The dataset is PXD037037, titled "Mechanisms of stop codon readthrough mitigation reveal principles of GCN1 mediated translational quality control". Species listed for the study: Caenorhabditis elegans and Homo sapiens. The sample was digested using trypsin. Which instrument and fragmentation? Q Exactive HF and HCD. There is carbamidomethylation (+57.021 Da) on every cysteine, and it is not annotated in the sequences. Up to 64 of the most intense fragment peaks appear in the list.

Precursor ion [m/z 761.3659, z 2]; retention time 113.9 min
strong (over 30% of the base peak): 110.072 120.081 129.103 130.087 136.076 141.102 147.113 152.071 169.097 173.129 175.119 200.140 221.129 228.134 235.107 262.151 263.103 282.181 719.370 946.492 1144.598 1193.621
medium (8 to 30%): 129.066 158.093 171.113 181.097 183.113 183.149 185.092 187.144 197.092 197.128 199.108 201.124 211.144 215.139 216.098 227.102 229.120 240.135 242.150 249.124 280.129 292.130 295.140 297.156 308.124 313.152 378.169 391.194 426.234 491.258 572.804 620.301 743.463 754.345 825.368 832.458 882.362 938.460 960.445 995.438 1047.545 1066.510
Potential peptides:
1) DFDPTNIVEQTSR, confident, 99%
Modifications: none | Molecular formula: C64H100N18O25 | Calculated monoisotopic mass: 1520.7107 Da | Mass error: +4.3 ppm | Intensity explained: 33% | Bonds covered: 10 of 12 | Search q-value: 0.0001 | From protein: ATPase morc-1 (morc-1, Q23243) | Protein positions: 774-786 | Measured neutral mass: 1520.717 Da | Residues the ladder does not order: D1-F2, Q10-T11
Explained peaks: y1 = 175.12, y2 = 262.15, y4 = 491.26, y5 = 620.30, y6 = 719.37, y7 = 832.46, y8 = 946.49, y9 = 1047.55, y10 = 1144.60, y10(2+) = 572.80, b2 = 263.10, y1-NH3 = 158.09, a2 = 235.11, internal PTN-H2O = 295.14, internal PTN = 313.15, internal PTNI = 426.23, imm F = 120.08